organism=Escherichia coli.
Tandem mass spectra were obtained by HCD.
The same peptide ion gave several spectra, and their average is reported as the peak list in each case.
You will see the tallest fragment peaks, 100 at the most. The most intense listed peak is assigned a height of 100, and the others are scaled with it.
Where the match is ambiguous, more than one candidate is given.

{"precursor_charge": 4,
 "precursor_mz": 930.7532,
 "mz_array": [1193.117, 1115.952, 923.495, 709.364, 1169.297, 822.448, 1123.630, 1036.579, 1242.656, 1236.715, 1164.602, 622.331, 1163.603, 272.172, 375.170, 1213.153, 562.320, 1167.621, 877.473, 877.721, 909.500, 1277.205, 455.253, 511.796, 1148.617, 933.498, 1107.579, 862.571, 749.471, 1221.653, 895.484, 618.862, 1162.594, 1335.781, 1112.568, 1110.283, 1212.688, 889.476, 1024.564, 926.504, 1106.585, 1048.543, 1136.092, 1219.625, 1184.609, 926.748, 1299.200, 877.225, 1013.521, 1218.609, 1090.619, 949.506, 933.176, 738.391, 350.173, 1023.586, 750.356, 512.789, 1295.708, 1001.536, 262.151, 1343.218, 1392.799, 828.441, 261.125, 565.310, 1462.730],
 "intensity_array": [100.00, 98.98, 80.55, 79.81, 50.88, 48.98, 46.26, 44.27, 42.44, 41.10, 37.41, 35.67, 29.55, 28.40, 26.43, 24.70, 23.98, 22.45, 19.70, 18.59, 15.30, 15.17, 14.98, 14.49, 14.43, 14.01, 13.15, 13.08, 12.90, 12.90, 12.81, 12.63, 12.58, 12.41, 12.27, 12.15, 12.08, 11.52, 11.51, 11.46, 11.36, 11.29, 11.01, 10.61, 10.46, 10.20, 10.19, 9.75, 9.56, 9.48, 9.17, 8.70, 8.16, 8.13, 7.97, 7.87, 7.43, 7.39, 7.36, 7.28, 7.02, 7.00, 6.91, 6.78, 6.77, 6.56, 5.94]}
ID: TLC(cam)PSLRPVVIVGGGGQMGRLFEKMLTLSGYQVR (confident)
Modified residues: carbamidomethylation on C3
Molecular formula: C164H275N47O45S3
Monoisotopic mass: 3718.9837 Da
Intensity explained: 76%
Cleavages seen: 19 of 33
Species: Escherichia coli
Order not fixed by the main ion series: T1-L2, P4-R7, P8-V9, G16-F22, Y31-R34
Fragment annotation: b(3) at 375.170, b(9)++ at 512.789, b(10)++ at 562.320, y(4) at 565.310, b(11)++ at 618.862, y(5) at 622.331, y(6) at 709.364, y(7) at 822.448, b(7) at 828.441, y(32)++++ at 877.225, y(32)++++ M+1 at 877.473, y(32)++++ M+2 at 877.721, b(25)+++ at 895.484, y(8) at 923.495, precursor-NH3++++ at 926.504, precursor-NH3++++ M+1 at 926.748, b(26)+++ at 933.176, b(26)+++ M+1 at 933.498, b(9) at 1024.564, y(9) at 1036.579, y(19)++ at 1107.579, y(31)+++ at 1115.952, b(10) at 1123.630, y(20)++ at 1136.092, b(22)++ at 1148.617, y(21)++ at 1164.602, y(10) at 1167.621, y(32)+++ at 1169.297, y(22)-NH3++ at 1184.609, y(22)++ at 1193.117, b(23)++ at 1213.153, b(11) at 1236.715, y(23)++ at 1242.656, b(24)++ at 1277.205, y(11) at 1295.708, y(24)++ at 1299.200, b(12) at 1335.781, b(13) at 1392.799